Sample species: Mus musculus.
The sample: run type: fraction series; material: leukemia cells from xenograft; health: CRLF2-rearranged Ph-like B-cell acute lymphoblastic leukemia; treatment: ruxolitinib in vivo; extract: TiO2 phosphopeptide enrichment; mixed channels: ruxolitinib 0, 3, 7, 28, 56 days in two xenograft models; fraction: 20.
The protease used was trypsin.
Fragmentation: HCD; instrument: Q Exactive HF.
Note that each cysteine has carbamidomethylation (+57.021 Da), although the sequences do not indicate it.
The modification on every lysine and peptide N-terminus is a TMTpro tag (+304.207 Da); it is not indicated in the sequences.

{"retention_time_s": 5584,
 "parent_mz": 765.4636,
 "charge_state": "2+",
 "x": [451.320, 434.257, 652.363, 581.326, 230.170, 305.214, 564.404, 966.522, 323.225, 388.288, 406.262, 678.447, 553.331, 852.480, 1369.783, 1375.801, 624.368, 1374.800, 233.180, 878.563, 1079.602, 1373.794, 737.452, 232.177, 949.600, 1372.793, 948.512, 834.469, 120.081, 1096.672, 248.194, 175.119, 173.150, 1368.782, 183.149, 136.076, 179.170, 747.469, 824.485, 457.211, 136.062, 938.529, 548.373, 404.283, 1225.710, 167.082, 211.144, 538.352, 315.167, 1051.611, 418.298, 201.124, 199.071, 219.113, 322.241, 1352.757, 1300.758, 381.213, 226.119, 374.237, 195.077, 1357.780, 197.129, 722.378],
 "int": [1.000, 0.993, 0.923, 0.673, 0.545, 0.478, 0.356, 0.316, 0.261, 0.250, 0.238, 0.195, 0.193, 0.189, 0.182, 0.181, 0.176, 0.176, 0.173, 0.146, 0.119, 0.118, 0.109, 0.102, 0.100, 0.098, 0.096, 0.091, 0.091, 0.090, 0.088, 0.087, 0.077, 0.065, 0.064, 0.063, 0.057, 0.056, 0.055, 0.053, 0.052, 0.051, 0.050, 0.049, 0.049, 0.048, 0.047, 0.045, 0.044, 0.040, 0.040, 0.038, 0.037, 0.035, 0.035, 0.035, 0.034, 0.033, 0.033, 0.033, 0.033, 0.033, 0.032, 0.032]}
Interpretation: EFALSNLK [near certain, 99%]
Modifications: only the fixed ones
Intensity explained: 66%
Bonds covered: 6 of 7
Peak assignments: y1 +K 451.32; y2 +L 564.40; y3 +N 678.45; y5 +LS 878.56; y6 +A 949.60; y7 +F 1096.67; b1 +E 434.26; b2 +F 581.33; b3 +A 652.36; b5 +LS 852.48; b6 +N 966.52; b7 +L 1079.60; y4-H2O 747.47; y4-H2O 2+ 374.24; b5-H2O 834.47; b6-H2O 948.51; a1 406.26; a2 553.33; a3 624.37; a5 824.49; a6 938.53; a7 1051.61; internal LS 201.12; internal FA 219.11; internal LSN 315.17; immonium F 120.08; cleaved tag 305.21